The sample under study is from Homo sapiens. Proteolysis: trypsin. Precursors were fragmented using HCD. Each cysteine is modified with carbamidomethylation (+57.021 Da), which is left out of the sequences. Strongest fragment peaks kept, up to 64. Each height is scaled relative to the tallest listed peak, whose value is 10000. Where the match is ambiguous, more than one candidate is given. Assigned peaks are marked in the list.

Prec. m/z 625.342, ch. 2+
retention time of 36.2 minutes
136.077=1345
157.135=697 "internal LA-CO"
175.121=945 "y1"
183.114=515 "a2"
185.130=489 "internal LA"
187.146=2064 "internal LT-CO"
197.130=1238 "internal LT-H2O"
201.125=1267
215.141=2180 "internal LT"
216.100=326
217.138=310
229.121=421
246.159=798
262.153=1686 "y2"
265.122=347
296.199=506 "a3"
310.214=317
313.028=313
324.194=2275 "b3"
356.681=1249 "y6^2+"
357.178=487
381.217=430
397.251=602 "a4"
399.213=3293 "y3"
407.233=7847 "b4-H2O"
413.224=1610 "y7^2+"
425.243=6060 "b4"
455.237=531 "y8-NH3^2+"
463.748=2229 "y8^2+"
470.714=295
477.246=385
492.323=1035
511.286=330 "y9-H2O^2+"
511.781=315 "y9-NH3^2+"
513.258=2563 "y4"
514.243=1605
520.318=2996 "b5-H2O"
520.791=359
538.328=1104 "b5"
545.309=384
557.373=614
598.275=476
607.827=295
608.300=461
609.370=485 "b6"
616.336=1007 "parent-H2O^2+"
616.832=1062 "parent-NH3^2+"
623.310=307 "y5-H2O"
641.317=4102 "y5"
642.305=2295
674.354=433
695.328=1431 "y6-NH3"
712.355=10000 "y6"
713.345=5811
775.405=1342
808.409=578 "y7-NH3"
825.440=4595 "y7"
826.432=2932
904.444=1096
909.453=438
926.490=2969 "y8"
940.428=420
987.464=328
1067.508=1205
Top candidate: [Gln->pyro-Glu]-QVLTLAQNHSR
ID confidence: 99%
Mods: cyclisation to pyroglutamate on the N-terminus | Theoretical neutral mass: 1248.6575 Da | Share of listed intensity explained: 71% | Protein: Sodium/iodide cotransporter (SLC5A5, Q92911) | Location: 218-228 | Protein's organism: Homo sapiens | Observed mass: 1248.669 Da